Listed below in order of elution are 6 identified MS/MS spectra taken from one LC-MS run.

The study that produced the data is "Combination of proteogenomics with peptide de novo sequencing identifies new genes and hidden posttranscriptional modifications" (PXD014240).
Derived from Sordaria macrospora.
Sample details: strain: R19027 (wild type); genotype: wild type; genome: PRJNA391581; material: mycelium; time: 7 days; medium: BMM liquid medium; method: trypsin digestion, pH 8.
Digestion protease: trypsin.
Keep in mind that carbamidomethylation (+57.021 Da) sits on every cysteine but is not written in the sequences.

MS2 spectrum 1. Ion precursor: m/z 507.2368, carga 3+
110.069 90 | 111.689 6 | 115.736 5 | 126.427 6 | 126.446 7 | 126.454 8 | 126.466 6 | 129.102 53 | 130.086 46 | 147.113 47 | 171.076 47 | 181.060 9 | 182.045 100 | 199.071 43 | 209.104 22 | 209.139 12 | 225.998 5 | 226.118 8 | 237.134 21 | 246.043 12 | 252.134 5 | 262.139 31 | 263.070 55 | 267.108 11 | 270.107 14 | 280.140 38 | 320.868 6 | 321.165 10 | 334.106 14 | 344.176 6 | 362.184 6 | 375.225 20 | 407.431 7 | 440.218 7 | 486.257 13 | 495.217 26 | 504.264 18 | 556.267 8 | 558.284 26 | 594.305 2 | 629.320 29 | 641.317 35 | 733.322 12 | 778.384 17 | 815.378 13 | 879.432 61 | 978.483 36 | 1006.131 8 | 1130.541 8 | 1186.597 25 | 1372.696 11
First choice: DM[Oxidation]AAHVTHHELDK
Probability correct: 0.99
Other possibilities: nothing close
Share of listed intensity explained: 70%
Protein match: Ubiquitin-protein ligase E3A N-terminal zinc-binding domain-containing protein (SMACR_03295, A0A8S9A3Y0)
Peak labels:
110.069 90 "imm(H)" | 111.689 6 "unknown" | 115.736 5 "unknown" | 126.427 6 "unknown" | 126.446 7 "unknown" | 126.454 8 "unknown" | 126.466 6 "unknown" | 129.102 53 "y1-H2O" | 130.086 46 "y1-NH3" | 147.113 47 "y1" | 171.076 47 "unknown" | 181.060 9 "unknown" | 182.045 100 "unknown" | 199.071 43 "b2-CH4SO" | 209.104 22 "internal-AH" | 209.139 12 "internal-HV-CO" | 225.998 5 "unknown" | 226.118 8 "unknown" | 237.134 21 "internal-HV" | 246.043 12 "unknown" | 252.134 5 "unknown" | 262.139 31 "y2" | 263.070 55 "b2" | 267.108 11 "internal-HE" | 270.107 14 "b3-CH4SO" | 280.140 38 "internal-AAH" | 320.868 6 "unknown" | 321.165 10 "y5++" | 334.106 14 "b3" | 344.176 6 "unknown" | 362.184 6 "unknown" | 375.225 20 "y3" | 407.431 7 "unknown" | 440.218 7 "y7++" | 486.257 13 "y4-H2O" | 495.217 26 "internal-HELD" | 504.264 18 "y4" | 556.267 8 "unknown" | 558.284 26 "y9++" | 594.305 2 "unknown" | 629.320 29 "y11++" | 641.317 35 "y5" | 733.322 12 "unknown" | 778.384 17 "y6" | 815.378 13 "b8-CH4SO" | 879.432 61 "y7" | 978.483 36 "unknown" | 1006.131 8 "unknown" | 1130.541 8 "unknown" | 1186.597 25 "y10" | 1372.696 11 "unknown"

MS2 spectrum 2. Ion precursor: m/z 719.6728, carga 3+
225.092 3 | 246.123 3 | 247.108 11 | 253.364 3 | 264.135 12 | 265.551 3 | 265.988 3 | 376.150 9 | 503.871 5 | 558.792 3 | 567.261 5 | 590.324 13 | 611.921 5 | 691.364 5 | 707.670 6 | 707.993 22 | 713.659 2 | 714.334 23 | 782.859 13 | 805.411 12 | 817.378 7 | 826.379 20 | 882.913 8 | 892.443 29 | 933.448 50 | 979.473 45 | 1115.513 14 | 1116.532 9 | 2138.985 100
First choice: QYTLSHSHSHSSNTSTAVGR
Probability correct: 0.99
Other possibilities: nothing close
Share of listed intensity explained: 58%
Protein match: Aquaporin (SMACR_08513, A0A8S8ZNA3)
Peak labels:
225.092 3 "unknown" | 246.123 3 "unknown" | 247.108 11 "unknown" | 253.364 3 "unknown" | 264.135 12 "a2" | 265.551 3 "unknown" | 265.988 3 "unknown" | 376.150 9 "b3-NH3" | 503.871 5 "unknown" | 558.792 3 "unknown" | 567.261 5 "unknown" | 590.324 13 "y6" | 611.921 5 "unknown" | 691.364 5 "y7" | 707.670 6 "unknown" | 707.993 22 "unknown" | 713.659 2 "prec-H2O+++" | 714.334 23 "y14++" | 782.859 13 "y15++" | 805.411 12 "y8" | 817.378 7 "b7" | 826.379 20 "y16++" | 882.913 8 "y17++" | 892.443 29 "y9" | 933.448 50 "y18++" | 979.473 45 "y10" | 1115.513 14 "unknown" | 1116.532 9 "y11" | 2138.985 100 "unknown"

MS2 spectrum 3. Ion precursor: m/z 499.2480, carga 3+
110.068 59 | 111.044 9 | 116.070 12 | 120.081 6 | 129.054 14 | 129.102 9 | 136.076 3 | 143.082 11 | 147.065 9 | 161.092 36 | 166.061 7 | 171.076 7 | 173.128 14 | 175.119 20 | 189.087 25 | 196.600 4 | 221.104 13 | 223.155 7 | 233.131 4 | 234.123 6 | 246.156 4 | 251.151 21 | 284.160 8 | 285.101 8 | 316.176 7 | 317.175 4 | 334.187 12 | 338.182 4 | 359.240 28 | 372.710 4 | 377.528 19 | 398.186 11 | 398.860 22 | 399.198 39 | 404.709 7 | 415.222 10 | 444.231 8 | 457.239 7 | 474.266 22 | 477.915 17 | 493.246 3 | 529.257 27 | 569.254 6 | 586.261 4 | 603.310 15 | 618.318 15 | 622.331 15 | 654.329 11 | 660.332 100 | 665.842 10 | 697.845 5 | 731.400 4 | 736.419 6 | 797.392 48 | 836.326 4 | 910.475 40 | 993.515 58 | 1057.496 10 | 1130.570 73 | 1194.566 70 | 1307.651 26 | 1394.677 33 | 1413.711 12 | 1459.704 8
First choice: TSLHM[Oxidation]IHGEDIAR
Probability correct: 0.99
Other possibilities: nothing close
Share of listed intensity explained: 74%
Protein match: NAD(P)-binding domain-containing protein (SMACR_05872, A0A8S8ZKC5)
Peak labels:
110.068 59 "unknown" | 111.044 9 "unknown" | 116.070 12 "unknown" | 120.081 6 "unknown" | 129.054 14 "unknown" | 129.102 9 "unknown" | 136.076 3 "unknown" | 143.082 11 "unknown" | 147.065 9 "unknown" | 161.092 36 "a2" | 166.061 7 "unknown" | 171.076 7 "b2-H2O" | 173.128 14 "unknown" | 175.119 20 "y1" | 189.087 25 "b2" | 196.600 4 "unknown" | 221.104 13 "unknown" | 223.155 7 "internal-LH-CO" | 233.131 4 "unknown" | 234.123 6 "unknown" | 246.156 4 "y2" | 251.151 21 "internal-LH" | 284.160 8 "b3-H2O" | 285.101 8 "internal-HM[Oxidation]" | 316.176 7 "unknown" | 317.175 4 "unknown" | 334.187 12 "unknown" | 338.182 4 "internal-SLH" | 359.240 28 "y3" | 372.710 4 "unknown" | 377.528 19 "unknown" | 398.186 11 "internal-LHM[Oxidation]" | 398.860 22 "y10+++" | 399.198 39 "y7++" | 404.709 7 "unknown" | 415.222 10 "unknown" | 444.231 8 "unknown" | 457.239 7 "y4-NH3" | 474.266 22 "y4" | 477.915 17 "prec-CH4SO+++" | 493.246 3 "prec-H2O+++" | 529.257 27 "y9++" | 569.254 6 "b10++" | 586.261 4 "b5" | 603.310 15 "y5" | 618.318 15 "unknown" | 622.331 15 "y11-CH4SO++" | 654.329 11 "y11++" | 660.332 100 "y6" | 665.842 10 "y12-CH4SO++" | 697.845 5 "y12++" | 731.400 4 "unknown" | 736.419 6 "unknown" | 797.392 48 "y7" | 836.326 4 "unknown" | 910.475 40 "y8" | 993.515 58 "y9-CH4SO" | 1057.496 10 "y9" | 1130.570 73 "y10-CH4SO" | 1194.566 70 "y10" | 1307.651 26 "y11" | 1394.677 33 "y12" | 1413.711 12 "unknown" | 1459.704 8 "unknown"

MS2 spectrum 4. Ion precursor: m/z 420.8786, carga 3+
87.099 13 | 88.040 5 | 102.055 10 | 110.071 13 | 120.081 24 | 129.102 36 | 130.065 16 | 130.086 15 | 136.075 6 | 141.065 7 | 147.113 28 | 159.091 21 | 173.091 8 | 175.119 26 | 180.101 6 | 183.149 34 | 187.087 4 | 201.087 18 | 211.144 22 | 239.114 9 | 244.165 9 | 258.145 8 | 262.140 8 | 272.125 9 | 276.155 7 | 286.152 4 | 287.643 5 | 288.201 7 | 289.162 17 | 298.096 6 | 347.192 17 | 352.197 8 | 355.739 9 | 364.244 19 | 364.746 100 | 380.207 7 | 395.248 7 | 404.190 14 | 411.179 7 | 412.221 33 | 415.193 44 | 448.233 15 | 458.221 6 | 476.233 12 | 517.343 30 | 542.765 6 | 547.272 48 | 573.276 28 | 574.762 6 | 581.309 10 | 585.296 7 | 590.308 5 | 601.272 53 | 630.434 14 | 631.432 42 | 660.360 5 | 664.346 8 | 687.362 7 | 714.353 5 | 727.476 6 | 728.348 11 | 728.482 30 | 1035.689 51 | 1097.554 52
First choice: REEWIAEAEK
Probability correct: 0.99
Other possibilities: nothing close
Share of listed intensity explained: 32%
Protein match: PRP1 splicing factor N-terminal domain-containing protein (SMACR_06522, A0A8S8ZC49)
Peak labels:
87.099 13 "unknown" | 88.040 5 "unknown" | 102.055 10 "imm(E)" | 110.071 13 "unknown" | 120.081 24 "unknown" | 129.102 36 "y1-H2O" | 130.065 16 "unknown" | 130.086 15 "y1-NH3" | 136.075 6 "unknown" | 141.065 7 "unknown" | 147.113 28 "y1" | 159.091 21 "imm(W)" | 173.091 8 "unknown" | 175.119 26 "unknown" | 180.101 6 "unknown" | 183.149 34 "unknown" | 187.087 4 "unknown" | 201.087 18 "unknown" | 211.144 22 "unknown" | 239.114 9 "unknown" | 244.165 9 "unknown" | 258.145 8 "y2-H2O" | 262.140 8 "unknown" | 272.125 9 "internal-AEA" | 276.155 7 "y2" | 286.152 4 "b2" | 287.643 5 "unknown" | 288.201 7 "unknown" | 289.162 17 "unknown" | 298.096 6 "unknown" | 347.192 17 "y3" | 352.197 8 "unknown" | 355.739 9 "unknown" | 364.244 19 "unknown" | 364.746 100 "unknown" | 380.207 7 "unknown" | 395.248 7 "unknown" | 404.190 14 "unknown" | 411.179 7 "unknown" | 412.221 33 "unknown" | 415.193 44 "b3" | 448.233 15 "unknown" | 458.221 6 "y4-H2O" | 476.233 12 "y4" | 517.343 30 "unknown" | 542.765 6 "unknown" | 547.272 48 "y5" | 573.276 28 "a4" | 574.762 6 "unknown" | 581.309 10 "unknown" | 585.296 7 "unknown" | 590.308 5 "unknown" | 601.272 53 "b4" | 630.434 14 "unknown" | 631.432 42 "unknown" | 660.360 5 "y6" | 664.346 8 "unknown" | 687.362 7 "unknown" | 714.353 5 "b5" | 727.476 6 "unknown" | 728.348 11 "unknown" | 728.482 30 "unknown" | 1035.689 51 "unknown" | 1097.554 52 "unknown"

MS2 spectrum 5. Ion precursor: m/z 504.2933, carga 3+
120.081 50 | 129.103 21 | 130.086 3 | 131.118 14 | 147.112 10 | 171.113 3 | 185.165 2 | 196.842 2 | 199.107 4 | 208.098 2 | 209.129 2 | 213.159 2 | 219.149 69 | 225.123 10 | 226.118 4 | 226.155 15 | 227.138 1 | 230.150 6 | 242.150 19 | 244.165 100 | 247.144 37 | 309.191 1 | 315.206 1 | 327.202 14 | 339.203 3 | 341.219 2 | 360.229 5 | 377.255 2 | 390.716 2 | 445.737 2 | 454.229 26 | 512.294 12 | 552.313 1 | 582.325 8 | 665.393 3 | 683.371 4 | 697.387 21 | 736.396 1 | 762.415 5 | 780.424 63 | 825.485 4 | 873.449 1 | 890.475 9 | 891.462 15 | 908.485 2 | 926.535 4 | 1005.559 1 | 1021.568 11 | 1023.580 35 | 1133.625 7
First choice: FVLQPTKPQLDPK
Probability correct: 0.99
Other possibilities: nothing close
Share of listed intensity explained: 77%
Protein match: Phenol 2-monooxygenase (SMACR_03046, A0A8S8ZU06)
Peak labels:
120.081 50 "imm(F)" | 129.103 21 "y1-H2O" | 130.086 3 "y1-NH3" | 131.118 14 "unknown" | 147.112 10 "y1" | 171.113 3 "internal-PT-CO" | 185.165 2 "internal-VL-CO" | 196.842 2 "unknown" | 199.107 4 "internal-PT" | 208.098 2 "unknown" | 209.129 2 "unknown" | 213.159 2 "internal-VL" | 219.149 69 "a2" | 225.123 10 "unknown" | 226.118 4 "internal-QP" | 226.155 15 "y2-H2O" | 227.138 1 "y2-NH3" | 230.150 6 "internal-TK" | 242.150 19 "internal-LQ" | 244.165 100 "y2" | 247.144 37 "b2" | 309.191 1 "internal-PTK-H2O" | 315.206 1 "unknown" | 327.202 14 "internal-PTK" | 339.203 3 "internal-LQP" | 341.219 2 "internal-VLQ" | 360.229 5 "b3" | 377.255 2 "unknown" | 390.716 2 "unknown" | 445.737 2 "unknown" | 454.229 26 "internal-PQLD" | 512.294 12 "y9++" | 552.313 1 "internal-PTKPQ" | 582.325 8 "y5-H2O" | 665.393 3 "internal-PTKPQL" | 683.371 4 "unknown" | 697.387 21 "y6" | 736.396 1 "unknown" | 762.415 5 "unknown" | 780.424 63 "unknown" | 825.485 4 "y7" | 873.449 1 "unknown" | 890.475 9 "unknown" | 891.462 15 "unknown" | 908.485 2 "unknown" | 926.535 4 "y8" | 1005.559 1 "unknown" | 1021.568 11 "unknown" | 1023.580 35 "y9" | 1133.625 7 "y10-H2O"

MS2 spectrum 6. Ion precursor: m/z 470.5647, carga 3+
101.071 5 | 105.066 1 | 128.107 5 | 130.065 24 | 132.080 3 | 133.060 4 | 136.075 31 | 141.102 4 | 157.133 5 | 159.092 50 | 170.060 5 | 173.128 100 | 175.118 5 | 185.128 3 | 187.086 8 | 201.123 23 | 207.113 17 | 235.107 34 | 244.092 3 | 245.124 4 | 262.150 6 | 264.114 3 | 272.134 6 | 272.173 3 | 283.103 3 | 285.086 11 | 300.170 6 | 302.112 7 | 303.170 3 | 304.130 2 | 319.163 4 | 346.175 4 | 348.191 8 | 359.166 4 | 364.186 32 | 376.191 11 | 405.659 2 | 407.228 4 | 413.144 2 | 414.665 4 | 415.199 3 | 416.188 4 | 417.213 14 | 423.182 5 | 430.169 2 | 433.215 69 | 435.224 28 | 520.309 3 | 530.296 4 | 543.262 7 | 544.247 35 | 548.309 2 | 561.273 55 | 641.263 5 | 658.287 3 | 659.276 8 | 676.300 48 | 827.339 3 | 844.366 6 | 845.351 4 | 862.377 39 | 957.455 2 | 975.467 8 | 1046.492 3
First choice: SIYAIWDQGNSR
Probability correct: 0.99
Other possibilities: nothing close
Share of listed intensity explained: 88%
Protein match: Peptidase A1 domain-containing protein (SMACR_07843, A0A8S8ZLD4)
Peak labels:
101.071 5 "imm(Q)" | 105.066 1 "unknown" | 128.107 5 "unknown" | 130.065 24 "unknown" | 132.080 3 "unknown" | 133.060 4 "unknown" | 136.075 31 "imm(Y)" | 141.102 4 "unknown" | 157.133 5 "internal-AI-CO" | 159.092 50 "imm(W)" | 170.060 5 "unknown" | 173.128 100 "a2" | 175.118 5 "y1" | 185.128 3 "internal-AI" | 187.086 8 "unknown" | 201.123 23 "b2" | 207.113 17 "internal-YA-CO" | 235.107 34 "internal-YA" | 244.092 3 "internal-DQ" | 245.124 4 "y2-NH3" | 262.150 6 "y2" | 264.114 3 "unknown" | 272.134 6 "y5-H2O++" | 272.173 3 "internal-IW-CO" | 283.103 3 "unknown" | 285.086 11 "unknown" | 300.170 6 "internal-IW" | 302.112 7 "internal-WD" | 303.170 3 "unknown" | 304.130 2 "unknown" | 319.163 4 "unknown" | 346.175 4 "b3-H2O" | 348.191 8 "internal-IYA" | 359.166 4 "y3-NH3" | 364.186 32 "b3" | 376.191 11 "y3" | 405.659 2 "unknown" | 407.228 4 "a4" | 413.144 2 "unknown" | 414.665 4 "unknown" | 415.199 3 "internal-IWD" | 416.188 4 "y4-NH3" | 417.213 14 "b4-H2O" | 423.182 5 "y7-NH3++" | 430.169 2 "internal-WDQ" | 433.215 69 "y4" | 435.224 28 "b4" | 520.309 3 "a5" | 530.296 4 "b5-H2O" | 543.262 7 "y5-H2O" | 544.247 35 "y5-NH3" | 548.309 2 "b5" | 561.273 55 "y5" | 641.263 5 "unknown" | 658.287 3 "y6-H2O" | 659.276 8 "y6-NH3" | 676.300 48 "y6" | 827.339 3 "unknown" | 844.366 6 "y7-H2O" | 845.351 4 "y7-NH3" | 862.377 39 "y7" | 957.455 2 "y8-H2O" | 975.467 8 "y8" | 1046.492 3 "y9"